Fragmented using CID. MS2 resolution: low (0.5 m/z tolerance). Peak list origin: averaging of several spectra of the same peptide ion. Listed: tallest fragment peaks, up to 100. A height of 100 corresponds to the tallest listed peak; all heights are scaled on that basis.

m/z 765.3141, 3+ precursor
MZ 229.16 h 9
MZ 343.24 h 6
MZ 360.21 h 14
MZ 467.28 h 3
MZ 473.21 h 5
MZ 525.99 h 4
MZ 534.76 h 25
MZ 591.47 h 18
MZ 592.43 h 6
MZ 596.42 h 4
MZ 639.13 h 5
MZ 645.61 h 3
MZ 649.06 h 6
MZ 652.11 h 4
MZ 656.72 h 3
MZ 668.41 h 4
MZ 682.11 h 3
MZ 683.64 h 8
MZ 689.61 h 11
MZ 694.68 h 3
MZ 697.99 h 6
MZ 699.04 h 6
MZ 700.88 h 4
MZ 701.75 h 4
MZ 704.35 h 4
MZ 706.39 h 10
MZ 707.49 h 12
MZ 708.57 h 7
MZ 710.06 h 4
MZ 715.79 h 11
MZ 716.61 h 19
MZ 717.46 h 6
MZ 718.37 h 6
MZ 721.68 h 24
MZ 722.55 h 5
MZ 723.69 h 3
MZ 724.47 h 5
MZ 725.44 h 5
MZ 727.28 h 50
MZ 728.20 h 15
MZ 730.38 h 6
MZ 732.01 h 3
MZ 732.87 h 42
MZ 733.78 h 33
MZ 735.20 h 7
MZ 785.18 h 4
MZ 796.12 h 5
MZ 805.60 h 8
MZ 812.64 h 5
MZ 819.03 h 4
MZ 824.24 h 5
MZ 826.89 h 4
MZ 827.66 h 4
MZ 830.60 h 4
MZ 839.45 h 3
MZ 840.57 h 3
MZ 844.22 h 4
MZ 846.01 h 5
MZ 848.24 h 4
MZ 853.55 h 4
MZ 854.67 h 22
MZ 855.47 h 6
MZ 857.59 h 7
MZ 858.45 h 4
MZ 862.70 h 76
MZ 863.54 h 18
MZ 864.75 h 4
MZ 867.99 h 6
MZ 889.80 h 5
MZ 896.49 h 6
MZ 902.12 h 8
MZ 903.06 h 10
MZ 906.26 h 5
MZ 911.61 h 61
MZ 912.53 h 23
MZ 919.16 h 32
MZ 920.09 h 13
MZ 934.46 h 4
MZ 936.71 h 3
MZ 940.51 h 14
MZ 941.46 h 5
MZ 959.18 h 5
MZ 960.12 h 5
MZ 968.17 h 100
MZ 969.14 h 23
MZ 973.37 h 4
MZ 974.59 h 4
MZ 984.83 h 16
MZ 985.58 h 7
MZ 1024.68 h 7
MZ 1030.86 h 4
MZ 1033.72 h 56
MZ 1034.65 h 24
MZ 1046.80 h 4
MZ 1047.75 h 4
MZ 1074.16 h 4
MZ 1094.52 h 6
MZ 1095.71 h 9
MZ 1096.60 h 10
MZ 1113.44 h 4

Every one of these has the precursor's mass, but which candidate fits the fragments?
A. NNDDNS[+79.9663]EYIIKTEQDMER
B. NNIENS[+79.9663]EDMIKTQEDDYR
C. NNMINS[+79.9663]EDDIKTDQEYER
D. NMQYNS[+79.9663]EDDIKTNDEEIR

C: NNMINS[+79.9663]EDDIKTDQEYER.

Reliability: 99%
Annotation: y3 (467.28); y5 (724.47); y6 (839.45); y7 (940.51); y8(2+) (534.76); y9(2+) (591.47); y13(2+) (854.67); y14(2+) (911.61); y15(2+) (968.17); y16(2+) (1033.72); y16(3+) (689.61); y17(3+) (727.28); b2 (229.16); b3 (360.21); b4 (473.21); b9 (1113.44); y14-H3PO4(2+) (862.70); y15-H3PO4(2+) (919.16); y16-H3PO4(2+) (984.83); y11(2+) or y5-H2O (706.39); p-H3PO4(3+) (732.87); y7 M+1 (941.46)